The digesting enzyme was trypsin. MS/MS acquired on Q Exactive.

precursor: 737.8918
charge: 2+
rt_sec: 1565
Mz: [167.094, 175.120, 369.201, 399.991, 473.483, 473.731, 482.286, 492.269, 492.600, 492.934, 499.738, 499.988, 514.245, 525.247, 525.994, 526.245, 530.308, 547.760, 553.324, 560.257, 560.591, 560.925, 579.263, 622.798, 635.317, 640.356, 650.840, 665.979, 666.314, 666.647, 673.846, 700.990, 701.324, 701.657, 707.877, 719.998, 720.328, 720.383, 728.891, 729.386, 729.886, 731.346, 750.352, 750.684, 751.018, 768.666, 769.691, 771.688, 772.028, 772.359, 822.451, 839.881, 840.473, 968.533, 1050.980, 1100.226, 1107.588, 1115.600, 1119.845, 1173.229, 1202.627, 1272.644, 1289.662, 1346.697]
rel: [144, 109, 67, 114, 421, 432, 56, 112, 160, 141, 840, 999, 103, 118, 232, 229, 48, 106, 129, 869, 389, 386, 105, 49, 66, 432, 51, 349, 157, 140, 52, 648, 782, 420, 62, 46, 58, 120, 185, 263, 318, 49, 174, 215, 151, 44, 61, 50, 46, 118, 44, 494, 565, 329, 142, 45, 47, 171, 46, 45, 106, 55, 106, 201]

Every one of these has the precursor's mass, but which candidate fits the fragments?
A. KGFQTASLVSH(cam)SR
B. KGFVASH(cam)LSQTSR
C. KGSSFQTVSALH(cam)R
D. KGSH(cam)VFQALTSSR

Option C: KGSSFQTVSALH(cam)R. Compare the matched b and y ions: 5 for A, 5 for B, 14 for C and 6 for D.

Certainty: fairly confident
Annotated peaks:
* 840.473 = y7
* 640.356 = y5
* 968.533 = y8
* 729.886 = p-NH3(2+)+i
* 729.386 = p-NH3(2+)
* 1346.697 = y12
* 728.891 = p-H2O(2+)
* 1115.600 = y9
* 553.324 = y4
* 175.120 = y1
* 1202.627 = y10
* 1289.662 = y11
* 369.201 = y2
* 635.317 = b6
* 482.286 = y3
* 1272.644 = y11-NH3
* 673.846 = y12(2+)
* 650.840 = b12(2+)